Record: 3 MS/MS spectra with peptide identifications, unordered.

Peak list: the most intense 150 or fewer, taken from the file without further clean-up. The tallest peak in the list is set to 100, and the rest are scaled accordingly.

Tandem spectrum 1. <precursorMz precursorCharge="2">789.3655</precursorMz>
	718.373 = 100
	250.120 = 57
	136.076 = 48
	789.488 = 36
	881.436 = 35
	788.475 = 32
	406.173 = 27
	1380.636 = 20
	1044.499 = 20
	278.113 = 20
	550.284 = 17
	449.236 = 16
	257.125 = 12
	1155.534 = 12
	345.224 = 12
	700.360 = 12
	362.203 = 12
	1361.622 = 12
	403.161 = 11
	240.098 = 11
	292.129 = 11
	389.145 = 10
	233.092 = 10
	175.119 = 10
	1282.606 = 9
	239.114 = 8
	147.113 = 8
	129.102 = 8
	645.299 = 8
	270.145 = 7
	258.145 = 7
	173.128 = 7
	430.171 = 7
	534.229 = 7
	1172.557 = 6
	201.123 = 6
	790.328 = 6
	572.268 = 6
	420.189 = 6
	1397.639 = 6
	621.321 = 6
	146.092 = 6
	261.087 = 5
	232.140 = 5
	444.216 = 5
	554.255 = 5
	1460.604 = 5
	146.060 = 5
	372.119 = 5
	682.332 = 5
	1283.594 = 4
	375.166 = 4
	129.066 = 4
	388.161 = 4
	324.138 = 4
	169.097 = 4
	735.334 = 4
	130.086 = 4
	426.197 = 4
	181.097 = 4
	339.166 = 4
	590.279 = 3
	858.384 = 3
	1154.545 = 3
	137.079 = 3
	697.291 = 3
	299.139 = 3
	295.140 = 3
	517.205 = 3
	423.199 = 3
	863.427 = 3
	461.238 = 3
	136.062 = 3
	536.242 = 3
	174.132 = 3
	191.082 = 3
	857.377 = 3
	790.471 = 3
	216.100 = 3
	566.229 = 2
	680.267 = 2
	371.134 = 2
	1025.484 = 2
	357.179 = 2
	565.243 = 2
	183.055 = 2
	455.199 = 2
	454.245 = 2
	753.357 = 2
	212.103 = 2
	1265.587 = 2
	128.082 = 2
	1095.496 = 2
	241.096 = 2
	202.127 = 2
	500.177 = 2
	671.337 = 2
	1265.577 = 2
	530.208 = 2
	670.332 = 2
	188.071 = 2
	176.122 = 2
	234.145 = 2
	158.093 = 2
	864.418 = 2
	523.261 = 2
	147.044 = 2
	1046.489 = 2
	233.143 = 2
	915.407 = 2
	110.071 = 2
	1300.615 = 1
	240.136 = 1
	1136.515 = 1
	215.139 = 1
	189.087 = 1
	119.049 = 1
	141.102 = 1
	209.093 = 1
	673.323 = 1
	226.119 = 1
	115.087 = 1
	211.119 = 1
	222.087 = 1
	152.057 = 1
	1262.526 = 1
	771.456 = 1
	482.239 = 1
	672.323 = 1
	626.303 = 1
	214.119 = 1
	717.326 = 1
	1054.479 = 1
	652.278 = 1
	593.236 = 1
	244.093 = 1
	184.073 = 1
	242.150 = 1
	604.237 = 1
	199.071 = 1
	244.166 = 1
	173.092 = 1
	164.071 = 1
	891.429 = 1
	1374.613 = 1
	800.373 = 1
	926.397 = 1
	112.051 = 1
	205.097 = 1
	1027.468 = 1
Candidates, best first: {"NYQQYYPATSSQK": "99%"}
Calculated monoisotopic mass: 1576.7158 Da
Labelled peaks: 129.102 = y1-H2O | 130.086 = y1-NH3 | 136.076 = imm. Y | 137.079 = imm. Y isotope | 141.102 = int(PA-CO) | 147.113 = y1 | 169.097 = int(PA) | 173.092 = int(AT) | 189.087 = int(TS) | 250.120 = a2 | 257.125 = int(QQ) | 258.145 = y2-NH3 | 261.087 = b2-NH3 | 270.145 = int(PAT) | 278.113 = b2 | 292.129 = int(YQ) | 357.179 = int(PATS) | 362.203 = y3 | 388.161 = b3-H2O | 389.145 = b3-NH3 | 406.173 = b3 | 420.189 = int(YQQ) | 449.236 = y4 | 517.205 = b4-NH3 | 534.229 = b4 | 550.284 = y5 | 572.268 = int(PATSSQ) | 621.321 = y6 | 680.267 = b5-NH3 | 697.291 = b5 | 700.360 = y7-H2O | 718.373 = y7 | 863.427 = y8-H2O | 881.436 = y8 | 1027.468 = y9-NH3 | 1044.499 = y9 | 1154.545 = y10-H2O | 1155.534 = y10-NH3 | 1172.557 = y10 | 1282.606 = y11-H2O | 1300.615 = y11

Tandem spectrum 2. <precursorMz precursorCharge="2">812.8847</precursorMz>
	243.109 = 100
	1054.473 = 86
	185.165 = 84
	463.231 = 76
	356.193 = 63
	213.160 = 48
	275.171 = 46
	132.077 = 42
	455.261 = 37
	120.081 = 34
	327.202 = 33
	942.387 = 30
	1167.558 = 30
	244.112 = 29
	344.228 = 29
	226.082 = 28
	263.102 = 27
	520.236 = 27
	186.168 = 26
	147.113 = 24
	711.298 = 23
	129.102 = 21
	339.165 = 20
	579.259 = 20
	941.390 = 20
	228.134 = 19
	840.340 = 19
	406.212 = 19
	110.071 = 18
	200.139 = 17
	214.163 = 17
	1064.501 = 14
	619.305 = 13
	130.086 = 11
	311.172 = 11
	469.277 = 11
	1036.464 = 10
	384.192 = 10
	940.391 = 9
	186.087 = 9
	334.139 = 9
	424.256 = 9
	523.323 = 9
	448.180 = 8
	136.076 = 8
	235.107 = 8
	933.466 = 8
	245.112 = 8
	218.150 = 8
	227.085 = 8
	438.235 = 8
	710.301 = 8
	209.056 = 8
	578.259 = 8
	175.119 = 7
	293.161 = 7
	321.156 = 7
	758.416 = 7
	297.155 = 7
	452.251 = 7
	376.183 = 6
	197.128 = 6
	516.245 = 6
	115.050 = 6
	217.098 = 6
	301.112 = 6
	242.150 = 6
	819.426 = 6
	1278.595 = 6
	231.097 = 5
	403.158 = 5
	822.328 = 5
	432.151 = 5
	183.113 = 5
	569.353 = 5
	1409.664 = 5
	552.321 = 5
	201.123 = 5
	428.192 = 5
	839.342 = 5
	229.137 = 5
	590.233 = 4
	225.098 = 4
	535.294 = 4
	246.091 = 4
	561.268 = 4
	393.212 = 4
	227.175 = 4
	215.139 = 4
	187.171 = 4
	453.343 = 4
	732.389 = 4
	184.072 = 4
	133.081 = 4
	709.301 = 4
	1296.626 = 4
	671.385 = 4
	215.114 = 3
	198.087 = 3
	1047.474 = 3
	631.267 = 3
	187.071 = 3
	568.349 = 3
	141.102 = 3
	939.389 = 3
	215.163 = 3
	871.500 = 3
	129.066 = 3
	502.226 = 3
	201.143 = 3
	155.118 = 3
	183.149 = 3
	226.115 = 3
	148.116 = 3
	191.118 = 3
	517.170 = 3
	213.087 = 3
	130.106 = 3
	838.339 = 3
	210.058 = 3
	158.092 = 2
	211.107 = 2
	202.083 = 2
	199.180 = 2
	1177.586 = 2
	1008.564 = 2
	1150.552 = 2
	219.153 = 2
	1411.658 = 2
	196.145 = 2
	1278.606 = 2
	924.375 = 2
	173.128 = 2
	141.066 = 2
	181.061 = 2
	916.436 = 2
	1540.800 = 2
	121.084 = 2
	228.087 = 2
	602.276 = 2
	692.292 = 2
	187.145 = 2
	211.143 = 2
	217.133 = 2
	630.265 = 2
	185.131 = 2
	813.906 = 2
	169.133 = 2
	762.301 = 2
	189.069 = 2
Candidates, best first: {"FDANIMNSLVGSNDK": "90%"}
Calculated monoisotopic mass: 1623.7563 Da
Labelled peaks: 120.081 = imm. F | 121.084 = imm. F isotope | 129.102 = y1-H2O | 130.086 = y1-NH3 | 130.106 = y1-H2O isotope | 147.113 = y1 | 148.116 = y1 isotope | 235.107 = a2 | 245.112 = y2-NH3 | 263.102 = b2 | 334.139 = b3 | 376.183 = y3 | 448.180 = b4 | 502.226 = y5-H2O | 520.236 = y5 | 561.268 = b5 | 602.276 = y6-NH3 | 619.305 = y6 | 732.389 = y7 | 819.426 = y8 | 916.436 = y9-NH3 | 933.466 = y9 | 1047.474 = y10-NH3 | 1064.501 = y10 | 1177.586 = y11

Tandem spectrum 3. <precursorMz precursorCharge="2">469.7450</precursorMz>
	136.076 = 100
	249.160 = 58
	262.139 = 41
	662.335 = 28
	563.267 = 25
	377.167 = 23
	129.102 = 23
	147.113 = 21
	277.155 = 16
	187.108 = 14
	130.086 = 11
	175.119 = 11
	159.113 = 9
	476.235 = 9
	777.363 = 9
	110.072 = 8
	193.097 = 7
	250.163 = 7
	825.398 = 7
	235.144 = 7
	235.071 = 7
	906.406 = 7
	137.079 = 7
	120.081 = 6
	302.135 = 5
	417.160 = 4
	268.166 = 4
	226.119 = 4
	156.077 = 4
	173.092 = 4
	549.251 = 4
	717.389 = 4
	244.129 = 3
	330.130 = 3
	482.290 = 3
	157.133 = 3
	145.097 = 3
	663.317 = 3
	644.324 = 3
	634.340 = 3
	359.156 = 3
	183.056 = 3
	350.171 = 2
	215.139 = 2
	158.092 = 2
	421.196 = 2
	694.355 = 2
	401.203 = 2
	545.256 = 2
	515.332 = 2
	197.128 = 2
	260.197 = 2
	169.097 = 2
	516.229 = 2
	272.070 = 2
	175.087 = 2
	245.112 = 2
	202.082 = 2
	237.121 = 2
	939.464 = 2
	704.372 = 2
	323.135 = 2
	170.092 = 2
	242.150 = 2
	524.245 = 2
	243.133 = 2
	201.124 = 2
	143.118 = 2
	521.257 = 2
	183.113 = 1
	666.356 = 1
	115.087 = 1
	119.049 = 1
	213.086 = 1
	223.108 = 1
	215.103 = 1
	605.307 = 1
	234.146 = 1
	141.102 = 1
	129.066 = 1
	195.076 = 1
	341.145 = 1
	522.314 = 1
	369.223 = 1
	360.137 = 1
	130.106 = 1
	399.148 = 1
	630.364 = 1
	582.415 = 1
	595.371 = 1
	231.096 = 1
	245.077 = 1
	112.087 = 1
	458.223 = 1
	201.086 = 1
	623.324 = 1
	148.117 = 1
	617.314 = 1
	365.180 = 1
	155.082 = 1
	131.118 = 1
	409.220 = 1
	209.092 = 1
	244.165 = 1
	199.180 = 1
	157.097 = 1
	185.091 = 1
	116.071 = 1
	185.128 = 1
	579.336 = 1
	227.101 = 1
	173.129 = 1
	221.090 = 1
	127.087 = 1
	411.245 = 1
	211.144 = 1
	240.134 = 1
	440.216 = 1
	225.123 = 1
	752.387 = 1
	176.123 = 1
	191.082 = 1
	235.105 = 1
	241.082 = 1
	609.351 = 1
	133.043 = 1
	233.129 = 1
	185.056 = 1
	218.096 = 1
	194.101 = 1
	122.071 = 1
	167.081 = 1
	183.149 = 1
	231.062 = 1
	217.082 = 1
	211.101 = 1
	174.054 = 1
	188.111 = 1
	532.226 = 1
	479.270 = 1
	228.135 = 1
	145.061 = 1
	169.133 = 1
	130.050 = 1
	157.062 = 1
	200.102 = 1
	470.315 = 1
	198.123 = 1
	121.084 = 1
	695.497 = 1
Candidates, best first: {"LYVSVDDK": "99%"}
Calculated monoisotopic mass: 937.4757 Da
Labelled peaks: 129.102 = y1-H2O | 130.086 = y1-NH3 | 130.106 = y1-H2O isotope | 136.076 = imm. Y | 137.079 = imm. Y isotope | 147.113 = y1 | 148.117 = y1 isotope | 159.113 = int(VS-CO) | 169.097 = int(VS-H2O) | 187.108 = int(VS) | 188.111 = int(VS) isotope | 215.103 = int(VD) | 231.062 = int(DD) | 244.129 = y2-H2O | 245.112 = y2-NH3 | 249.160 = a2 | 250.163 = a2 isotope | 262.139 = y2 | 277.155 = b2 | 302.135 = int(SVD) | 330.130 = int(VDD) | 350.171 = int(YVS) | 359.156 = y3-H2O | 360.137 = y3-NH3 | 377.167 = y3 | 401.203 = int(VSVD) | 417.160 = int(SVDD) | 458.223 = y4-H2O | 476.235 = y4 | 545.256 = y5-H2O | 563.267 = y5 | 644.324 = y6-H2O | 662.335 = y6 | 825.398 = y7

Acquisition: Organisms in this study: Spodoptera frugiperda and Trichoplusia ni. Protease for the digest: trypsin. Multiply charged fragments may be listed at their singly charged m/z, since the data were charge-deconvoluted.